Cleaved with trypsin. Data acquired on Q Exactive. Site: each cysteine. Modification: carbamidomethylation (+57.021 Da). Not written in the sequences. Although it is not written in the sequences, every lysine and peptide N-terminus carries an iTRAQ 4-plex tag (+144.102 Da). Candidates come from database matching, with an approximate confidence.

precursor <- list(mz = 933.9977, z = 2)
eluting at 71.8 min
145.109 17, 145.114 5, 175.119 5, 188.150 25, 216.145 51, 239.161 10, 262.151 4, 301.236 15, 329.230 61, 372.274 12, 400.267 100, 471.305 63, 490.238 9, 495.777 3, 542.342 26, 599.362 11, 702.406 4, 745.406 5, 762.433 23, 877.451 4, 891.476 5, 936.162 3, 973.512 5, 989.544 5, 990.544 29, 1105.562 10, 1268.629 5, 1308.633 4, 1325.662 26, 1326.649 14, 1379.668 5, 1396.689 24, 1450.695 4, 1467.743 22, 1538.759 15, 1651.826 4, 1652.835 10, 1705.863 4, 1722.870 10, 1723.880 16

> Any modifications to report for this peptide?
No reportable modification.

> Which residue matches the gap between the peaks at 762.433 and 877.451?
Between the peaks lies a gap of 115.018, matching aspartate (D), for which the residue mass is 115.027.

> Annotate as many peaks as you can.
ion	m/z
y1	175.119
y2	262.151
y4	490.238
y6	891.476
y7	990.544
y7++	495.777
y9	1268.629
y10	1325.662
y11	1396.689
y12	1467.743
y13	1538.759
b1	216.145
b2	329.230
b3	400.267
b4	471.305
b5	542.342
b6	599.362
b7	762.433
b8	877.451
b10	1105.562
y5-NH3	745.406
y7-NH3	973.512
y10-NH3	1308.633
y11-NH3	1379.668
y12-NH3	1450.695
a1	188.150
a2	301.236
a3	372.274
intact tag	145.109

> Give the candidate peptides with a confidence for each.
ALAAAGYDVEKNNSR
Posterior probability: 99%
Competing matches: none close